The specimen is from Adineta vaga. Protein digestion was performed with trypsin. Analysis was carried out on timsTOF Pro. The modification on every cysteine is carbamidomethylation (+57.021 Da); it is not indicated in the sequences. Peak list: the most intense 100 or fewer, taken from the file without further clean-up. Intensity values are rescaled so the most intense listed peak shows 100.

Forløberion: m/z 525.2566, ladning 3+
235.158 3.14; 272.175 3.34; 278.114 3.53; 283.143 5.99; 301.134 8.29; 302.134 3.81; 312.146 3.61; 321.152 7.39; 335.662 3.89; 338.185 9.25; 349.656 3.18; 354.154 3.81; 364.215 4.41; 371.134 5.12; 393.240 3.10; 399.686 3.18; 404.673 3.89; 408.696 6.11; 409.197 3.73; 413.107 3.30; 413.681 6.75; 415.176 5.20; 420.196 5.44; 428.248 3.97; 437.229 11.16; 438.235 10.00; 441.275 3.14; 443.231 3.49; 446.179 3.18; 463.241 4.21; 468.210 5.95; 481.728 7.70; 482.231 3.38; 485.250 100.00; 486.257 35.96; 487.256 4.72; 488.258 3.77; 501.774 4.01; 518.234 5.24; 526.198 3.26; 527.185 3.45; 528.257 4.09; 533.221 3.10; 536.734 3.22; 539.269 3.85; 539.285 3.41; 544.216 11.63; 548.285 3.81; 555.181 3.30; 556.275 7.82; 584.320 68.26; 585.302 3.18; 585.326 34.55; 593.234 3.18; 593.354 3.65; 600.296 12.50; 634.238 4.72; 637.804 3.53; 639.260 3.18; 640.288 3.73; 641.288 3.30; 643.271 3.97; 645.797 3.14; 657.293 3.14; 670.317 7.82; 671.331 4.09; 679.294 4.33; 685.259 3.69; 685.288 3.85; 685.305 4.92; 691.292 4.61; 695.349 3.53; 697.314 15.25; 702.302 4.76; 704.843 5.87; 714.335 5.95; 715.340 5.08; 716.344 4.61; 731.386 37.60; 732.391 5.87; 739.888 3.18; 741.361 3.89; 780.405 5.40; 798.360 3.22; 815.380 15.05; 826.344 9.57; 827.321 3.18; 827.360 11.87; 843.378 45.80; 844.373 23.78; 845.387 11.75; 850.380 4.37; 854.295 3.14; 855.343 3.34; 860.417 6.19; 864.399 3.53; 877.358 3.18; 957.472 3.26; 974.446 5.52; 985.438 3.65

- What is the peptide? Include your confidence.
  WLHYNEFVFYR - 0.99

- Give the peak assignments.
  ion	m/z
y2	338.185
y3	485.250
y4	584.320
y5	731.386
y9++	637.804
b3	437.229
b4	600.296
b5	714.335
b6	843.378
y2-NH3	321.152
b5-NH3	697.314
b6-NH3	826.344
b6-NH3++	413.681
a2	272.175
a6	815.380
internal YN	278.114
internal LHYN	528.257
internal HYNE	544.216
y3 isotope	486.257
y3 2nd isotope	487.256
y4 isotope	585.326
b5 isotope	715.340
b5 2nd isotope	716.344
y5 isotope	732.391

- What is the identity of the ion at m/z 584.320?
  m/z: 584.320 | Ion: y4 | Description: the last 4 residues (VFYR), charge 1+

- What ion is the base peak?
  m/z 485.250 is due to y3, that is, the last 3 residues (FYR), charge 1+.

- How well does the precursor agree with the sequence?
  The calculated m/z equals 525.2577; accordingly, the error equals -2.2 ppm.